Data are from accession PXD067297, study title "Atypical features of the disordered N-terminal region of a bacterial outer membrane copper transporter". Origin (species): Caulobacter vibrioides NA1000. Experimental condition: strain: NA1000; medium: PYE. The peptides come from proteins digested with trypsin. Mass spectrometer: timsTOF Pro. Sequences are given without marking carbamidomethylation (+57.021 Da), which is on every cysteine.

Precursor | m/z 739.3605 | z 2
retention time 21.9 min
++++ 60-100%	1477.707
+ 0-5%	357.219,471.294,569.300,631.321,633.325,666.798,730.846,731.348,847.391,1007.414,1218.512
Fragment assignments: b3 at 357.219 | y4 at 471.294 | b5 at 569.300 | y5 at 631.321 | prec-NH3^2+ at 730.846 | prec-NH3^2+ M+1 at 731.348 | b7 at 847.391 | b8 at 1007.414 | b10 at 1218.512 | prec at 1477.707
Proposed peptide: LSRPDYDCPNLK
Conf.: strong
Molecular formula: C63H100N18O21S | Explained intensity: 98% | Bond coverage: 5 of 11 | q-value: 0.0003